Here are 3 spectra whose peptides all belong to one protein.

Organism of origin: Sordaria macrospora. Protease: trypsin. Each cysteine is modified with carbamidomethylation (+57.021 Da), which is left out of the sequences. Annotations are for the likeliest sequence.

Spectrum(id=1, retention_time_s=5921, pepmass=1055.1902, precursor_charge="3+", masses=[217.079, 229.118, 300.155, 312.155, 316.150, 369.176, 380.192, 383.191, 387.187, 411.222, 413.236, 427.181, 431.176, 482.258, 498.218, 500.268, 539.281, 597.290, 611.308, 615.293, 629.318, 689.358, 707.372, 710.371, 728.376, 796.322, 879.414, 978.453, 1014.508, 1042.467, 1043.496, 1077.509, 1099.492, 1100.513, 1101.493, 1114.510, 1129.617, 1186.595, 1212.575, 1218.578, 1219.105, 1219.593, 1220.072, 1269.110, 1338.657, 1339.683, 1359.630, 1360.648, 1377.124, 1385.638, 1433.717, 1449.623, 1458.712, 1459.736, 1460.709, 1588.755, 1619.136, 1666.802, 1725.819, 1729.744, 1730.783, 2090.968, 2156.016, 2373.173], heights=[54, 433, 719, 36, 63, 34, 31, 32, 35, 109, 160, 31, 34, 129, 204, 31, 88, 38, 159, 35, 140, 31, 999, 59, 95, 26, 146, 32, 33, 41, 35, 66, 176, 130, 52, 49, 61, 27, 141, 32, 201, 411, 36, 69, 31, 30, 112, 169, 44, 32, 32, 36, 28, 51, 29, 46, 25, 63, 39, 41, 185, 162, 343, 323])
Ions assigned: {"y3": 411.222, "y4": 482.258, "y5": 539.281, "y7": 707.372, "y9": 879.414, "y10": 1042.467, "y11": 1099.492, "y12": 1212.575, "y13": 1359.630, "y14": 1458.712, "y22(2+)": 1218.578, "b2": 229.118, "b3": 300.155, "b4": 413.236, "b5": 500.268, "b6": 629.318, "b7": 728.376, "y7-H2O": 689.358, "b6-H2O": 611.308, "b7-H2O": 710.371, "b22-H2O(2+)": 1220.072, "int. SE": 217.079, "int. SEV": 316.150}
Sequence: DLALSEVPLAPWM[+15.9949]HEVFLGYGDPAGATYK
How sure: 0.99

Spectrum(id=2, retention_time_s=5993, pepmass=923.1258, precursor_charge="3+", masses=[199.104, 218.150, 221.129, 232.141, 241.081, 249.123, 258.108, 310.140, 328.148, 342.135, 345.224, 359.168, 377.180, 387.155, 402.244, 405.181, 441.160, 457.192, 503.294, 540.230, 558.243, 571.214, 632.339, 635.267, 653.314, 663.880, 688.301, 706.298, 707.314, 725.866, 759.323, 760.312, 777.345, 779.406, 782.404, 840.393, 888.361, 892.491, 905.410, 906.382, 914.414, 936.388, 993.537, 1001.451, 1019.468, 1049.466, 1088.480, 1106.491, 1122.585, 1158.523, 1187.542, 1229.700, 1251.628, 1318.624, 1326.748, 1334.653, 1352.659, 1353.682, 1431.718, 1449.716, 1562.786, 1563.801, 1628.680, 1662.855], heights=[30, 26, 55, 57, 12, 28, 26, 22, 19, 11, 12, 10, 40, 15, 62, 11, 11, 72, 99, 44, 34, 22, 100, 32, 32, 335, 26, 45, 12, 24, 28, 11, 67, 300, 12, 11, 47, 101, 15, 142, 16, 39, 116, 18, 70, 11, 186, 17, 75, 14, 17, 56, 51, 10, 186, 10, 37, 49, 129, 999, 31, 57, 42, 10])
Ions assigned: {"y2": 232.141, "y3": 345.224, "y4": 402.244, "y5": 503.294, "y6": 632.339, "y7": 779.406, "y8": 892.491, "y9": 993.537, "y10": 1122.585, "y11": 1251.628, "y12": 1352.659, "y13": 1449.716, "y14": 1562.786, "b2": 249.123, "b3": 377.180, "b5": 635.267, "b6": 706.298, "b7": 777.345, "b8": 906.382, "b9": 1019.468, "b10": 1106.491, "y12-H2O": 1334.653, "y13-H2O": 1431.718, "b3-H2O": 359.168, "b6-H2O": 688.301, "b7-H2O": 759.323, "b7-NH3": 760.312, "b8-H2O": 888.361, "b9-H2O": 1001.451, "b10-H2O": 1088.480, "b11-H2O": 1187.542, "a2": 221.129, "int. QE": 258.108, "int. PTE-H2O": 310.140, "int. PTE": 328.148, "int. PTEE": 457.192, "int. PTEET": 558.243, "y14 M+1": 1563.801}
Sequence: TFQEEAAELSVLPTEETLFETGLGR
How sure: 0.99

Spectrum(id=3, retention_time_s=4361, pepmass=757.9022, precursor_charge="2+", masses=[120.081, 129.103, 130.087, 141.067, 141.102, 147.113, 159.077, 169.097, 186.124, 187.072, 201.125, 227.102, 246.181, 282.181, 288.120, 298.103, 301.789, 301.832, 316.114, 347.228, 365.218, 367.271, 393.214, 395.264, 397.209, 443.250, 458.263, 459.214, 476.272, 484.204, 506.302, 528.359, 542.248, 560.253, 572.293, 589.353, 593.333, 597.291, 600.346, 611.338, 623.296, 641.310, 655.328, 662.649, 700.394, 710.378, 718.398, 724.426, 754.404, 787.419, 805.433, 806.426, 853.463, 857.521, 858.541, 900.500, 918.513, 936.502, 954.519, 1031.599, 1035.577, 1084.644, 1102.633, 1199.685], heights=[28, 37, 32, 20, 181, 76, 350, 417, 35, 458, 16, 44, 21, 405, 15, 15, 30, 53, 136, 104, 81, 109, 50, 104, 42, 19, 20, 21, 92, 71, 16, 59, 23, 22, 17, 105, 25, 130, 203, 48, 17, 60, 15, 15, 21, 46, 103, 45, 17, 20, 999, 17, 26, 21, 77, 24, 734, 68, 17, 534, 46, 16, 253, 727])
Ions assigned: {"y1": 147.113, "y2": 246.181, "y3": 347.228, "y4": 476.272, "y5": 589.353, "y6": 718.398, "y7": 805.433, "y8": 918.513, "y9": 1031.599, "y10": 1102.633, "y11": 1199.685, "y11(2+)": 600.346, "y13(2+)": 700.394, "b2": 187.072, "b3": 316.114, "b5": 484.204, "b6": 597.291, "b7": 710.378, "y1-H2O": 129.103, "y1-NH3": 130.087, "y4-H2O": 458.263, "y7-H2O": 787.419, "y8-H2O": 900.500, "b3-H2O": 298.103, "a2": 159.077, "a3": 288.120, "int. PA-CO": 141.102, "int. PA": 169.097, "int. IS": 201.125, "int. EP": 227.102, "int. PAL": 282.181, "int. PALI": 395.264, "int. LISE": 443.250, "int. PALISE": 611.338}
Sequence: DAEPALISEIETVK
How sure: 0.99

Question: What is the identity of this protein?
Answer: Pre-mRNA-splicing factor (SMACR_02141, A0A8S8ZTB4).

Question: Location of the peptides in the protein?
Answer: TFQEEAAELSVLPTEETLFETGLGR (414-438), DLALSEVPLAPWMHEVFLGYGDPAGATYK (671-699), DAEPALISEIETVK (766-779).

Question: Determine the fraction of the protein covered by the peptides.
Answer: The sequence coverage is 68 of 1434 residues, equal to 5%.